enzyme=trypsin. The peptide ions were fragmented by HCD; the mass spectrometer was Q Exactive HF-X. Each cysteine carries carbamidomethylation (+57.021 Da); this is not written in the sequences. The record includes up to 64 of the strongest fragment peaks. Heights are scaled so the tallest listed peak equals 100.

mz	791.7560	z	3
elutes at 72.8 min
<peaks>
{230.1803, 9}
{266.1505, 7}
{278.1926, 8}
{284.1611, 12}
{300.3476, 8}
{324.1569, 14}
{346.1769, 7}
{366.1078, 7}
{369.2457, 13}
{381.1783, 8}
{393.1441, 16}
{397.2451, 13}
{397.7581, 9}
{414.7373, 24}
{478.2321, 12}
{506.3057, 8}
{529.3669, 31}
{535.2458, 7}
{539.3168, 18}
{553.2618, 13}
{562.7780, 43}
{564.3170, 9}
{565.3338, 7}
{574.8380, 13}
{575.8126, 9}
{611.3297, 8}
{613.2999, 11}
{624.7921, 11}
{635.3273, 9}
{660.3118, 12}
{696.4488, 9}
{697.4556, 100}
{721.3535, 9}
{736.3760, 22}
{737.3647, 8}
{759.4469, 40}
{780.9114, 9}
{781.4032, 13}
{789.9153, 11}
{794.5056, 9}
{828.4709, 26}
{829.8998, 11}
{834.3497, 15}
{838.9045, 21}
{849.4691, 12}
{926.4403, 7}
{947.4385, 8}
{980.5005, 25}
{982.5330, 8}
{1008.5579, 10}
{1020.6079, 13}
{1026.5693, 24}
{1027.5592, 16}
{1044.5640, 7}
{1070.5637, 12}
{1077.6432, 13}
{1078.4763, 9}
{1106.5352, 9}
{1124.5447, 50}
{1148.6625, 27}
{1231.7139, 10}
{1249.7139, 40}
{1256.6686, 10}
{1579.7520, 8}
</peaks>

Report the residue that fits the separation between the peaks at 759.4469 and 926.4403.
The spacing comes out at 166.9934. That corresponds to serine (S) with phosphorylation, residue mass 166.9984.

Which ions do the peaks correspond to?
369.2457 is y3 +FAK[+4.0251] | 506.3057 is y4 +H | 759.4469 is y7 +PVG | 926.4403 is y8 +S[+79.9663] | 1124.5447 is y10 +PT | 562.7780 is y10^2 | 613.2999 is y11^2 +T | 1579.7520 is y15 | 838.9045 is y16^2 +P | 230.1803 is b2 +K[+4.0251]P | 529.3669 is b5 +SVL | 697.4556 is b7 +PA | 794.5056 is b8 +P | 397.7581 is b8^2 | 1020.6079 is b10 +PE | 539.3168 is b11^2 +G | 1148.6625 is b12 +A | 574.8380 is b12^2 | 1249.7139 is b13 +T | 828.4709 is y8-98 | 414.7373 is y8-98^2 | 1026.5693 is y10-98 | 1106.5352 is y10-18 | 564.3170 is y11-98^2 | 789.9153 is y16-98^2 | 829.8998 is y16-18^2 | 1231.7139 is b13-18 | 1027.5592 is b21-98^2 | 266.1505 is int PAP | 284.1611 is int PSV | 324.1569 is int PPE | 366.1078 is int PTS[+79.9663] | 381.1783 is int PPEG | 397.2451 is int PSVL | 553.2618 is int PPEGAT | 565.3338 is int PSVLPA

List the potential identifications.
* K[+4.0251]PSVLPAPPEGATPTS[+79.9663]PVGHFAK[+4.0251] [very high, 99%]